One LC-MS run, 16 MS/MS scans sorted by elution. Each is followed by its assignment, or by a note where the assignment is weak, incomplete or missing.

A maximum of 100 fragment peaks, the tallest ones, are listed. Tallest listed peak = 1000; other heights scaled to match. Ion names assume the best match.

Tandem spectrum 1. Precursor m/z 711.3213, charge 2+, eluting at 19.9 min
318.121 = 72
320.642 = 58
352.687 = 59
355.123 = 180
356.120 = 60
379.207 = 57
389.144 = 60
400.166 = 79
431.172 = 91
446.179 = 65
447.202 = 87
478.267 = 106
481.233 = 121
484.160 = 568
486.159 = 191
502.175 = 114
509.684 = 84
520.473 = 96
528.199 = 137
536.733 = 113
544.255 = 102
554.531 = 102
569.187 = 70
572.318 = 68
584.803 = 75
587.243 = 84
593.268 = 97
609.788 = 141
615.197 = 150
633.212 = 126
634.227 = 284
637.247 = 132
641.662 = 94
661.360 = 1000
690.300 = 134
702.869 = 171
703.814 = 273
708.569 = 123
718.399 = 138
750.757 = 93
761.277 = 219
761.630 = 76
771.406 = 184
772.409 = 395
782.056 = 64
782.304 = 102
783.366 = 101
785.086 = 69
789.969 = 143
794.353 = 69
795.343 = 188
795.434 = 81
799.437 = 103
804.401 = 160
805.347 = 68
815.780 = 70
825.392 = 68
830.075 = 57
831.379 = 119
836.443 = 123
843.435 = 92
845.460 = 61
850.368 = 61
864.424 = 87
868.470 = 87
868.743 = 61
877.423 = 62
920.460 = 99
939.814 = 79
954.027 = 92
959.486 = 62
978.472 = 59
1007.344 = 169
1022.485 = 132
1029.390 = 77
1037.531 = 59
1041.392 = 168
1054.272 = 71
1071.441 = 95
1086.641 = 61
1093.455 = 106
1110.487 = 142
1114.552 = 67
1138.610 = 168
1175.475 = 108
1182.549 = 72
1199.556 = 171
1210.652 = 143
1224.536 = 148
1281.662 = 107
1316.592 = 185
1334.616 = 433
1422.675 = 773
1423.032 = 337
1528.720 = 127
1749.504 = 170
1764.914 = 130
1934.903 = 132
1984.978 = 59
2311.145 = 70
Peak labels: y6 = 661.36, y8 = 920.46, b4 = 502.18, b5 = 633.21, b6 = 761.28, b9 = 1029.39, y7-NH3 = 772.41, b3-H2O = 355.12, b4-H2O = 484.16, b5-H2O = 615.20, internal EMQ = 389.14, b3-H2O isotope = 356.12
Leading candidate: EENEMQPNGKVF (fairly confident, 85%)
PTMs: none | Theoretical neutral mass: 1420.6293 Da | Mass error: -0.9 ppm

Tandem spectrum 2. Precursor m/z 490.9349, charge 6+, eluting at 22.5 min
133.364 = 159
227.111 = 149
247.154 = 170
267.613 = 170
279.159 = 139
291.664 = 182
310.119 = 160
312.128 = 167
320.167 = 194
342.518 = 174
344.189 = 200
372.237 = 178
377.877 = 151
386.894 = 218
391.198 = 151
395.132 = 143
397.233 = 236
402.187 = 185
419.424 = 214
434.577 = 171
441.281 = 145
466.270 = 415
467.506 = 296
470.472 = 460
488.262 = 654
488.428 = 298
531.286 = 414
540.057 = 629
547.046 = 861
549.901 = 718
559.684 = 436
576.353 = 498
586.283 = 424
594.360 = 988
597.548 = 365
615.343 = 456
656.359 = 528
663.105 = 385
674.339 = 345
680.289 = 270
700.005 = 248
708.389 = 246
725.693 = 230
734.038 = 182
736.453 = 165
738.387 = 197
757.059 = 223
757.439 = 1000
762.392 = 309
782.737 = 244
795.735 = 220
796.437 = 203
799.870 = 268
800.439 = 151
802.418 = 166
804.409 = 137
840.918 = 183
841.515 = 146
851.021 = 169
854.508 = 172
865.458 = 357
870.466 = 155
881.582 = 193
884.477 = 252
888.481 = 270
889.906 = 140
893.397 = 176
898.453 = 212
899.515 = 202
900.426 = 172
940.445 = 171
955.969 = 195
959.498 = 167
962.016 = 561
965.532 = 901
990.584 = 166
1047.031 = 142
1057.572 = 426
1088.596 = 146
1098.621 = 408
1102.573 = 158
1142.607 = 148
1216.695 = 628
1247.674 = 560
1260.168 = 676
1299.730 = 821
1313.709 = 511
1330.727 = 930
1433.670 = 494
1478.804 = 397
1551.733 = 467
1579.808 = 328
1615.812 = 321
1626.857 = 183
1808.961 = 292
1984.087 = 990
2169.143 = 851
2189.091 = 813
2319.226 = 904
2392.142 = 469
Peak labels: nothing assigned
Leading candidate: not identified

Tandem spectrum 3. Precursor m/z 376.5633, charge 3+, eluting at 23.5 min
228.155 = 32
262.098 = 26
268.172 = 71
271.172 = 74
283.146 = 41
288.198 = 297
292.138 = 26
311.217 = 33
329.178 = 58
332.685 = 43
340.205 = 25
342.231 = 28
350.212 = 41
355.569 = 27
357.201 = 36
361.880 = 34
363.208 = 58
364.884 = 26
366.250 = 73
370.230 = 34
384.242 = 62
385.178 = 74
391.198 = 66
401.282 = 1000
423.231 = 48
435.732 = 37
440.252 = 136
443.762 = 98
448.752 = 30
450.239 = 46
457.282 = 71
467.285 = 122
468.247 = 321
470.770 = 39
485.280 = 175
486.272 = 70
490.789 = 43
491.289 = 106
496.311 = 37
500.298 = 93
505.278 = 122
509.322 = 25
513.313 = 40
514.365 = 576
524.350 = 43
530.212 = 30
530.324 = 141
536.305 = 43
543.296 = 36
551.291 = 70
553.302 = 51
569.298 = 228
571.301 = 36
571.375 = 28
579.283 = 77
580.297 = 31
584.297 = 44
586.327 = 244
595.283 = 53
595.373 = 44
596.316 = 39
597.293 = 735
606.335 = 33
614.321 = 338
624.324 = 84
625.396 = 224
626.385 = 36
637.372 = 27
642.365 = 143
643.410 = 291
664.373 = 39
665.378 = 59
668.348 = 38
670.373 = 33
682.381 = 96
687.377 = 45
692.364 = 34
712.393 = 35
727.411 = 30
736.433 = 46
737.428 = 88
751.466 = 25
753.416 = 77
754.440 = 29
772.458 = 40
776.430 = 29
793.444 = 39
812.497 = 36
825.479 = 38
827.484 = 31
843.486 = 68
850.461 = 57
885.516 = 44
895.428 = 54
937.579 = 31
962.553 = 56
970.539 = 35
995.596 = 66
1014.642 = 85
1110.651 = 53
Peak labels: y2 = 288.20, y3 = 401.28, y4 = 514.37, y5 = 643.41, y6 = 772.46, y7 = 843.49, y8++ = 500.30, b4 = 485.28, b5 = 614.32, b6 = 727.41, y2-NH3 = 271.17, y5-H2O = 625.40, y5-NH3 = 626.39, y6-H2O = 754.44, y7-H2O = 825.48, y8-H2O++ = 491.29, b2-NH3 = 268.17, b4-NH3 = 468.25, b5-H2O = 596.32, b5-NH3 = 597.29, a4 = 457.28, a5 = 586.33
Leading candidate: KRAEEILRL (fairly confident, 95%)
PTMs: none | Theoretical neutral mass: 1126.6822 Da | Mass error: -12.5 ppm

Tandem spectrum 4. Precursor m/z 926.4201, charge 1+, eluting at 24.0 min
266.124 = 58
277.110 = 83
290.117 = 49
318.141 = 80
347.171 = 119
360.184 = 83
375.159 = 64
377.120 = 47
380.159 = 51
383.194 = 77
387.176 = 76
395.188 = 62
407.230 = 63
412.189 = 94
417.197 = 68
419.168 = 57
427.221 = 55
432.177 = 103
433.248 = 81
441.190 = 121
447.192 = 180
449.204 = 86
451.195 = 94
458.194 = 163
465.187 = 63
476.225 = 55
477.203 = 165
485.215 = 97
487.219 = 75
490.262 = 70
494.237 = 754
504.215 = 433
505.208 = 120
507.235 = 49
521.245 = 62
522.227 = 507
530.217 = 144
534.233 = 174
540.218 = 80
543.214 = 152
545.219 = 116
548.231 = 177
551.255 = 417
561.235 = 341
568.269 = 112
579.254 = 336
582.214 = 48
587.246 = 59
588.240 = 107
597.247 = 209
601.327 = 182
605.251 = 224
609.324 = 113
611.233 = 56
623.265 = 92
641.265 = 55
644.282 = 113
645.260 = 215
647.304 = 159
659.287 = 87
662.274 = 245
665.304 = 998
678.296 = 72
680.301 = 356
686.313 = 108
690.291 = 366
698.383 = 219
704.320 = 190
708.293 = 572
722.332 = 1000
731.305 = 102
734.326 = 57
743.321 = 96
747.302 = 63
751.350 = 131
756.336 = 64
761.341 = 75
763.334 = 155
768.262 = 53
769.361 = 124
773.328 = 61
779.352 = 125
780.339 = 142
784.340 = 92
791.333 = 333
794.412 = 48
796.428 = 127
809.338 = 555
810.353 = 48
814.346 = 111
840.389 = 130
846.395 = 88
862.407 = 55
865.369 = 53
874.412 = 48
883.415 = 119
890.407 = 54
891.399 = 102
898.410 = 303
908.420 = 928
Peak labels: y5 = 568.27, y6 = 665.30, y7 = 722.33, y8 = 779.35, b5 = 522.23, b6 = 579.25, b7 = 708.29, b8 = 809.34, y4-H2O = 387.18, y6-H2O = 647.30, y7-H2O = 704.32, y8-H2O = 761.34, b5-H2O = 504.22, b6-H2O = 561.24, b7-H2O = 690.29, b8-H2O = 791.33, a5 = 494.24, a6 = 551.26, a7 = 680.30, precursor-H2O = 908.42, internal GPY = 318.14, internal GGPY = 375.16, internal PYGET = 548.23, b8 isotope = 810.35
Leading candidate: FGGPYGETV (confident, 98%)
PTMs: none | Theoretical neutral mass: 925.4181 Da | Mass error: -5.7 ppm

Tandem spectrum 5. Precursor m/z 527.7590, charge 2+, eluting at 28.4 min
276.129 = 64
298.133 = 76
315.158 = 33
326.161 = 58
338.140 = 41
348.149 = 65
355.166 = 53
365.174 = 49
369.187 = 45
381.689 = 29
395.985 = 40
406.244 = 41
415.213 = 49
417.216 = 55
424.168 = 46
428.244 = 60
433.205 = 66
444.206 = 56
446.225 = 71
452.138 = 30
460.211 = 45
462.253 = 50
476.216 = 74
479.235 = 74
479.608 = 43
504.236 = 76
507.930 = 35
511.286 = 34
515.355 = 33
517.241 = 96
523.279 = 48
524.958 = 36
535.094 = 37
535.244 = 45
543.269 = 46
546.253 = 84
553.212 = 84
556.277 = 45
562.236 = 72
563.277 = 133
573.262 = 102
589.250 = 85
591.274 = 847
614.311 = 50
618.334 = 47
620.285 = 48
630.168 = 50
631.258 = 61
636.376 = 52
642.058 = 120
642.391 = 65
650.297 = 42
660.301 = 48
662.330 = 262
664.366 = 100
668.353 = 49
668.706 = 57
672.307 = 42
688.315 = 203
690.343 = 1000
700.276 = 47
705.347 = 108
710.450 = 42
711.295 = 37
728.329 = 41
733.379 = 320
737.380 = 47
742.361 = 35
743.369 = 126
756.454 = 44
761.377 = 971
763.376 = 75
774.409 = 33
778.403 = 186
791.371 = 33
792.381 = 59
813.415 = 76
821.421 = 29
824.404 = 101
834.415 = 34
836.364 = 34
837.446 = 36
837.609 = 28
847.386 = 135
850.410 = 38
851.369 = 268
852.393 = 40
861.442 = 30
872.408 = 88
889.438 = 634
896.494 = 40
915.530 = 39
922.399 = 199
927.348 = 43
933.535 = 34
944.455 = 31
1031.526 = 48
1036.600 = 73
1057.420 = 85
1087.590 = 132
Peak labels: y3 = 365.17, b3 = 315.16, b4 = 444.21, b5 = 591.27, b6 = 690.34, b7 = 761.38, b8 = 889.44, y2-H2O = 276.13, y3-NH3 = 348.15, b3-NH3 = 298.13, b5-H2O = 573.26, b7-H2O = 743.37, b8-NH3 = 872.41, a5 = 563.28, a7 = 733.38, a8 = 861.44, internal GEFV = 433.21
Leading candidate: KEGEFVAQF (fairly confident, 90%)
PTMs: none | Theoretical neutral mass: 1053.5131 Da | Mass error: -9.2 ppm

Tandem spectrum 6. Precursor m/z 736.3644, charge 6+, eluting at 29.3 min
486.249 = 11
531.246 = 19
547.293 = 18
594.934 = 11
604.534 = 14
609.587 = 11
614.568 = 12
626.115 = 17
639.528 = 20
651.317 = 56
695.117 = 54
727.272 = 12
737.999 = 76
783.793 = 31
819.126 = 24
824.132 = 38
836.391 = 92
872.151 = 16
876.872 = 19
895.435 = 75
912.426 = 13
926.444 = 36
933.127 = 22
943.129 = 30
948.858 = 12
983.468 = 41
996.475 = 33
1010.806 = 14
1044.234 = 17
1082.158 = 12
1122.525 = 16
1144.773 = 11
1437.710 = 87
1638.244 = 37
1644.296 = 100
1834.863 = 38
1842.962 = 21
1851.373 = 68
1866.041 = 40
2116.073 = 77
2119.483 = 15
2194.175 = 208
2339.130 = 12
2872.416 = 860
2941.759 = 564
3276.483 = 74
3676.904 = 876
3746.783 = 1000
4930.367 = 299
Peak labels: nothing assigned
Leading candidate: unassigned

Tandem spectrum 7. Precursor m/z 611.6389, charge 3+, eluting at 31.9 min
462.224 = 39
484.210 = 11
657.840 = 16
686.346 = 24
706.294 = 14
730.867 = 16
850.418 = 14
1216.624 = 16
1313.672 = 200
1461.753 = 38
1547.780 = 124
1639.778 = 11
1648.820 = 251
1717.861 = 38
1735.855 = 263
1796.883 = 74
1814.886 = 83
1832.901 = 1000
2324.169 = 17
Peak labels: nothing assigned
Leading candidate: no reliable match

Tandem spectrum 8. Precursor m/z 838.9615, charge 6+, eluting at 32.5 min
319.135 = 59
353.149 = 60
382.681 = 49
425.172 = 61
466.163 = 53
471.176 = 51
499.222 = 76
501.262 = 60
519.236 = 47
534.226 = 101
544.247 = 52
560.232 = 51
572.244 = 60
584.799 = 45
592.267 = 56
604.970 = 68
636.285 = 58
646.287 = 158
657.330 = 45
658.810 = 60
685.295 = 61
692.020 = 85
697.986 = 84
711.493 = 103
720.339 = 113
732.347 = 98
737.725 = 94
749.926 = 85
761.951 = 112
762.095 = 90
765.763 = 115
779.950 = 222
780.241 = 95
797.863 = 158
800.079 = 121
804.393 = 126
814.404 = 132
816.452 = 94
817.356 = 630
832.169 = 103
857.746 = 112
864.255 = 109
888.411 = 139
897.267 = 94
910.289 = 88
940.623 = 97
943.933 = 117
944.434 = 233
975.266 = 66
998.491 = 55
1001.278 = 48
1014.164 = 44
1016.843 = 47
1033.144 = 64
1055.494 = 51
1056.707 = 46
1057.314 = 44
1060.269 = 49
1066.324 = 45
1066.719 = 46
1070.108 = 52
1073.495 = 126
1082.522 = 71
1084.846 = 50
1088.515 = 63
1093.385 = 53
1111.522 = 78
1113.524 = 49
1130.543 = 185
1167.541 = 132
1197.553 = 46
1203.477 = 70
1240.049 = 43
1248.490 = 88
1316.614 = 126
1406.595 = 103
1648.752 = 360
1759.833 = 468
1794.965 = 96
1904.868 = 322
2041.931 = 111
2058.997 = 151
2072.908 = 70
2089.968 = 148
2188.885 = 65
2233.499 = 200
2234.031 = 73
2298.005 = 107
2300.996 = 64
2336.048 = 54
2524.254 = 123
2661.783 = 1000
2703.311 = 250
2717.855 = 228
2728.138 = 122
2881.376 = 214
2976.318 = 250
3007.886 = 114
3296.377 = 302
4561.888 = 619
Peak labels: nothing assigned
Leading candidate: unknown

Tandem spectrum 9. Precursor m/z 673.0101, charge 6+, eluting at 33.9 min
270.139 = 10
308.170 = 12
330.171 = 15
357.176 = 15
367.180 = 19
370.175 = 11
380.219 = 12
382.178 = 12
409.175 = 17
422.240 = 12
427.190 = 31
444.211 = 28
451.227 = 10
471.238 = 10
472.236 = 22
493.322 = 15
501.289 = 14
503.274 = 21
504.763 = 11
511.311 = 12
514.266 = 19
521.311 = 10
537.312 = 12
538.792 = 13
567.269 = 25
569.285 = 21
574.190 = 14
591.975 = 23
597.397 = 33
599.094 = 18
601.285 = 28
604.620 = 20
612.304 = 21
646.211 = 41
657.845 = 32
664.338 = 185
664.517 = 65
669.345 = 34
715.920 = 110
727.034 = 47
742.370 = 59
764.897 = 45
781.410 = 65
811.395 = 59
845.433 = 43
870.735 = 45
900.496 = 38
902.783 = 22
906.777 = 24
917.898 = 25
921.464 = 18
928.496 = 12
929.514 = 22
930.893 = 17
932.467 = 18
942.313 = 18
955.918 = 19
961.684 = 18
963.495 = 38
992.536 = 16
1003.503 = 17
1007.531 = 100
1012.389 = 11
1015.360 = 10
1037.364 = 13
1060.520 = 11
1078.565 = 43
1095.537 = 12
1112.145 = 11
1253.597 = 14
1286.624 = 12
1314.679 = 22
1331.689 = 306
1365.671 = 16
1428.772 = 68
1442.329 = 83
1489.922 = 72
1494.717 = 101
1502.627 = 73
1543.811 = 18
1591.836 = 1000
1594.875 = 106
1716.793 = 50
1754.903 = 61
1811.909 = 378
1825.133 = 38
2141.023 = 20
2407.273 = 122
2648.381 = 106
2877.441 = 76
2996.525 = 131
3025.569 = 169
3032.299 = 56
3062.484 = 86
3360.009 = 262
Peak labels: nothing assigned
Leading candidate: no confident match

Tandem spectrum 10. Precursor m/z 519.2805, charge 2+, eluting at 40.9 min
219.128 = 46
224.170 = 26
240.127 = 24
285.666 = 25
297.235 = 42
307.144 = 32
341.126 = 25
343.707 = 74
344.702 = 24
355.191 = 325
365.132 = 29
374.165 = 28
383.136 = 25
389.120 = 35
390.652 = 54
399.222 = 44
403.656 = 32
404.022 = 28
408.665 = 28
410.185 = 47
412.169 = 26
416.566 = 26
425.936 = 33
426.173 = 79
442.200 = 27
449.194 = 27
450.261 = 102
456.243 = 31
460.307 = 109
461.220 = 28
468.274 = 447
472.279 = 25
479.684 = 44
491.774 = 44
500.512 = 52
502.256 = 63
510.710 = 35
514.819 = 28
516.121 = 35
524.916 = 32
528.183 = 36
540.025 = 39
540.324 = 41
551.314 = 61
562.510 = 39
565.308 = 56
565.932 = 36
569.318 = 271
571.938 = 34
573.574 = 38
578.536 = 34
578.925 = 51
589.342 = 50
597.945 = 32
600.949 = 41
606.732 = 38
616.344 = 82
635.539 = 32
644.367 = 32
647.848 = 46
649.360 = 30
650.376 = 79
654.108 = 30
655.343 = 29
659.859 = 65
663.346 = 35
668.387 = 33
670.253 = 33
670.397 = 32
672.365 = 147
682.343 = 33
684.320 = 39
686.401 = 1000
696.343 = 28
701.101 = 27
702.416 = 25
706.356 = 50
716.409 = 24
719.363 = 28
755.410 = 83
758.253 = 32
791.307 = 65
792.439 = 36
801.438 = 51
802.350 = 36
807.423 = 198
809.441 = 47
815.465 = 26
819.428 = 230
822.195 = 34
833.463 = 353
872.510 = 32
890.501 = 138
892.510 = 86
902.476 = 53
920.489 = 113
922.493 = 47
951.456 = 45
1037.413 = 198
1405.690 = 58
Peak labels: y2 = 219.13, y4 = 460.31, y5 = 589.34, y6 = 686.40, y6++ = 343.71, y7 = 833.46, y8 = 890.50, b6 = 706.36, b7 = 819.43, b8 = 920.49, y6-H2O = 668.39, y7-H2O = 815.47, y8-H2O = 872.51, b7-H2O = 801.44, b8-H2O = 902.48, internal PEK = 355.19, internal FPE = 374.17, internal PEKI = 468.27, internal FPEK = 502.26, internal PEKIT = 569.32
Leading candidate: FGFPEKITV (confident, 99%)
PTMs: none | Theoretical neutral mass: 1036.5593 Da | Mass error: -12.4 ppm

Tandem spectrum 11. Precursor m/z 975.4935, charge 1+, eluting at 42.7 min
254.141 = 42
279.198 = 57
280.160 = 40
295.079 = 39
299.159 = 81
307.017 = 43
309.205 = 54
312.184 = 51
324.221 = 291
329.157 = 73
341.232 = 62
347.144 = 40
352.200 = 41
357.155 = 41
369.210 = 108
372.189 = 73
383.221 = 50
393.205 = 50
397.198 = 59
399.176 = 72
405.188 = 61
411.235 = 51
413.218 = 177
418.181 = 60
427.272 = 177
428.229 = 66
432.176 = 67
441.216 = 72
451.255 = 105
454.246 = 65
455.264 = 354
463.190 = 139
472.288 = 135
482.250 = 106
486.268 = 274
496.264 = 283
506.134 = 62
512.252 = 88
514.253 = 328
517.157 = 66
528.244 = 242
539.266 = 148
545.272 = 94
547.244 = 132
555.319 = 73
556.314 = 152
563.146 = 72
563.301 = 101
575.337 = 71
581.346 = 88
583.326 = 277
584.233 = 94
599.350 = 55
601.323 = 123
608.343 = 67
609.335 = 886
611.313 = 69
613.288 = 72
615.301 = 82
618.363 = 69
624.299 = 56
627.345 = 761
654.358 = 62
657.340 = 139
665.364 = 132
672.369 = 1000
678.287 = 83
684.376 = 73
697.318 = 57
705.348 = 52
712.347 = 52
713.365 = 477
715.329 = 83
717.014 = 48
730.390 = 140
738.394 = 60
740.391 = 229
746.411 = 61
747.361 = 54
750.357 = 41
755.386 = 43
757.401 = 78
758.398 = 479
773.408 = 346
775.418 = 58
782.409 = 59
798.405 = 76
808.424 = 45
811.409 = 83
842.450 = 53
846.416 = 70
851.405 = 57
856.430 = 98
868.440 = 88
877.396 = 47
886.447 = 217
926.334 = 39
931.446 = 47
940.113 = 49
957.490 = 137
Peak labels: y5 = 575.34, y6 = 672.37, y7 = 773.41, b5 = 514.25, b6 = 627.35, b7 = 758.40, b8 = 886.45, y7-H2O = 755.39, b5-H2O = 496.26, b6-H2O = 609.34, b7-H2O = 740.39, b8-H2O = 868.44, a5 = 486.27, a6 = 599.35, a7 = 730.39, precursor-H2O = 957.49, internal TPL = 312.18, internal PLL = 324.22, internal ATPL = 383.22, internal PLLM = 455.26, internal PLLMQ = 583.33
Leading candidate: MATPLLMQA (fairly confident, 95%)
PTMs: none | Theoretical neutral mass: 974.4929 Da | Mass error: -6.9 ppm

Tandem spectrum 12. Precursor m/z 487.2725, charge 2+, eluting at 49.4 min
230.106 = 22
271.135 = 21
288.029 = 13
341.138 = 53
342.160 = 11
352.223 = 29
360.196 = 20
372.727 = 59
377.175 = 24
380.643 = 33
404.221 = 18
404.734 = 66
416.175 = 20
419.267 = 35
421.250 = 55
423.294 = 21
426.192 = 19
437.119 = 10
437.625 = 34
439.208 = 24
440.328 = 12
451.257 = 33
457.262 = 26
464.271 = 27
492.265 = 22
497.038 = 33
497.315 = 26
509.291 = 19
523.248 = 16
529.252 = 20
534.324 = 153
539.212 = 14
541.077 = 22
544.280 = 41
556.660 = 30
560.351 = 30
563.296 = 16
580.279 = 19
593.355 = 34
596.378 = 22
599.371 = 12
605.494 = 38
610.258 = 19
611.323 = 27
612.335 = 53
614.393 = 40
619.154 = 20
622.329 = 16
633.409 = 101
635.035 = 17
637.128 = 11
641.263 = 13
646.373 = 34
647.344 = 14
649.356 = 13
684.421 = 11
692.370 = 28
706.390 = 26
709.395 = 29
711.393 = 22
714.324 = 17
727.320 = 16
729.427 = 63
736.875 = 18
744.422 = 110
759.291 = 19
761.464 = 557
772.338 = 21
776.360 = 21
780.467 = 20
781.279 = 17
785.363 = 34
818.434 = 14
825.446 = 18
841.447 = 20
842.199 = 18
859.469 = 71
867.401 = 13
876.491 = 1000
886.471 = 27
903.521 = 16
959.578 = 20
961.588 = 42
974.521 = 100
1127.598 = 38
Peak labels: y3 = 421.25, y4 = 534.32, y5 = 633.41, y6 = 761.46, y7 = 876.49, b3 = 341.14, b6 = 709.40, b7++ = 404.73, y3-NH3 = 404.22, y6-NH3 = 744.42, y6-NH3++ = 372.73, y7-NH3 = 859.47, b6-NH3 = 692.37, internal QVLR = 497.32
Leading candidate: PDQVLRVF (tentative, 50%) / PDQVIRVF (tentative, 50%)
Leucine and isoleucine cannot be told apart here.

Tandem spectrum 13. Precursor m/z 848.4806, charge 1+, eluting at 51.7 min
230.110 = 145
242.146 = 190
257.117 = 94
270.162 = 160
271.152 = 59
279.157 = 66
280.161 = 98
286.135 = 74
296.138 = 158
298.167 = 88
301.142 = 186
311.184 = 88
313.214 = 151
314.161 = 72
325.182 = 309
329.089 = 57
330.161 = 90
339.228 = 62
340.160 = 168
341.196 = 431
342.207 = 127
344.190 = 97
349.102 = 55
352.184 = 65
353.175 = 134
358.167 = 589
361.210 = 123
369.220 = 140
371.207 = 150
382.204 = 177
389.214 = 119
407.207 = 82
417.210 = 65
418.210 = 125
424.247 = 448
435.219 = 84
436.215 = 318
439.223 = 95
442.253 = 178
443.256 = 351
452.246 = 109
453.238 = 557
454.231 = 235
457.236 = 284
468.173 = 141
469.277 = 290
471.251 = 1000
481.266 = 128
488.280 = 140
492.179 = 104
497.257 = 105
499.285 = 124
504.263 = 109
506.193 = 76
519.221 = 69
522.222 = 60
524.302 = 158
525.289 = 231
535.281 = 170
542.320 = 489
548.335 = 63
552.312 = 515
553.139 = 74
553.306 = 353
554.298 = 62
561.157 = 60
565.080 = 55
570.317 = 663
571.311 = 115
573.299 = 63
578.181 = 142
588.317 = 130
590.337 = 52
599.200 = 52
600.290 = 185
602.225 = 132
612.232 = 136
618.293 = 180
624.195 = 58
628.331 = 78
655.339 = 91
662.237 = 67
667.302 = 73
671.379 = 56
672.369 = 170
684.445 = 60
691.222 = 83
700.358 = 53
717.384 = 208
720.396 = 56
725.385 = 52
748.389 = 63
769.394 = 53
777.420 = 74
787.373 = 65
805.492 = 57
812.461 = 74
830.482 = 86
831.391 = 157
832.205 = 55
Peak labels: y5 = 548.34, b2 = 230.11, b3 = 301.14, b4 = 358.17, b5 = 471.25, b6 = 570.32, b7 = 717.38, b4-H2O = 340.16, b5-H2O = 453.24, b6-H2O = 552.31, b7-NH3 = 700.36, a5 = 443.26, a6 = 542.32, internal AGL = 242.15, internal QAG = 257.12, b6-H2O isotope = 553.31, b6 isotope = 571.31
Leading candidate: TQAGLVFL (fairly confident, 95%)
PTMs: none | Theoretical neutral mass: 847.4804 Da | Mass error: -8.3 ppm

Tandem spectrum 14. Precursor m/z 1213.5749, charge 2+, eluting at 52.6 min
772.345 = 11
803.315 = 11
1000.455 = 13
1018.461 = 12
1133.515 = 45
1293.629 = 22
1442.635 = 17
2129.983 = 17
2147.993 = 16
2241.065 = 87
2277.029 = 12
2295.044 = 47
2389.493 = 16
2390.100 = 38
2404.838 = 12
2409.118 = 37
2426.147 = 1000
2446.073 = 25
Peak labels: nothing assigned
Leading candidate: no confident match

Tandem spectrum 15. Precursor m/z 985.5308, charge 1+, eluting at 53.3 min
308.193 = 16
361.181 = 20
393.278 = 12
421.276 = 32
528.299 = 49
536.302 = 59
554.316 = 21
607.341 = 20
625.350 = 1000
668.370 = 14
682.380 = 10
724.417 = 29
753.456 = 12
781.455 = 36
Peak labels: y5 = 528.30, y6 = 625.35, y7 = 724.42, b3 = 361.18, b6 = 668.37, b7 = 781.46, y6-H2O = 607.34, a7 = 753.46, internal PPL = 308.19, internal PPLL = 421.28, internal PPLLD = 536.30
Leading candidate: NFVPPLLDA (fairly confident, 95%)
PTMs: none | Theoretical neutral mass: 984.5280 Da | Mass error: -4.6 ppm

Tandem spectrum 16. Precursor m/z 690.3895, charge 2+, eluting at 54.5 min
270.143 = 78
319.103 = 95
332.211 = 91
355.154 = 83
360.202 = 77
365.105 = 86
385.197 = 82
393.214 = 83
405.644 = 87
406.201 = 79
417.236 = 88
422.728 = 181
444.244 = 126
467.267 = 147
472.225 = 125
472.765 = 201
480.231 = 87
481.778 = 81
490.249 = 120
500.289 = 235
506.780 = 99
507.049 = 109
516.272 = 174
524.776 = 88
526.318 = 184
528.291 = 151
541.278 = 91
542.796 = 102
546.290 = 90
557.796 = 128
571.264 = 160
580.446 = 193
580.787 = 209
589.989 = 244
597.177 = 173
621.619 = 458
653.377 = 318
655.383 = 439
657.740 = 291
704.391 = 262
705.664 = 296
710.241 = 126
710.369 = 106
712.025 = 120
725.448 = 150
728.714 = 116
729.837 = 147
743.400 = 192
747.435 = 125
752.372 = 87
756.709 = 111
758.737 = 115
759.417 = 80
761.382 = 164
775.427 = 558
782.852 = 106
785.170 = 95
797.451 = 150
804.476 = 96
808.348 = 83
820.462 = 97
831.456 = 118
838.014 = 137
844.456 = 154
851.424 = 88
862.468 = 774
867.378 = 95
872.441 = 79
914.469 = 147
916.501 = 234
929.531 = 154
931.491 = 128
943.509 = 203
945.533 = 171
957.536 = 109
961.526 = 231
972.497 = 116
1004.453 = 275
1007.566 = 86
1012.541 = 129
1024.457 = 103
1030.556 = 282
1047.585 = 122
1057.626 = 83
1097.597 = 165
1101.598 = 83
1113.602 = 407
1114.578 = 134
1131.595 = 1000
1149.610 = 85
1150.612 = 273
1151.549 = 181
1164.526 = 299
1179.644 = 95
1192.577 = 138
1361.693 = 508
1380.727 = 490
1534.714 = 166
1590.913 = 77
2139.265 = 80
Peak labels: y3 = 332.21, y11 = 1179.64, b4 = 444.24, b6 = 704.39, b7 = 775.43, b8 = 862.47, b9 = 961.53, b10++ = 524.78, b11 = 1149.61, y5-H2O = 500.29, y10-NH3 = 1047.59, b8-H2O = 844.46, b8-H2O++ = 422.73, b9-H2O = 943.51, b9-NH3++ = 472.77, b10-H2O = 1030.56, b10-NH3++ = 516.27, b11-H2O = 1131.60, a7 = 747.44
Leading candidate: SLDKFLASVSTVL (fairly confident, 95%)
PTMs: none | Theoretical neutral mass: 1378.7708 Da | Mass error: -4.6 ppm

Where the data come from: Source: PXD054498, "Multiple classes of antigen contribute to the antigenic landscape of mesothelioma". In terms of species, the sample is from Homo sapiens. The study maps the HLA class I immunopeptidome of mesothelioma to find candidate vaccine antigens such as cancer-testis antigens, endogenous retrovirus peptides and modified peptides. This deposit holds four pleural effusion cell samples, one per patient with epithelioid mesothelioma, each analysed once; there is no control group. Recorded for this sample: material: pleural effusion cells; clinical group: epithelioid malignant pleural mesothelioma; extract: HLA class I peptides (W6/32 immunoprecipitation). Prep note: protease digestion skipped. Instrument used: Bruker Daltonics timsTOF series.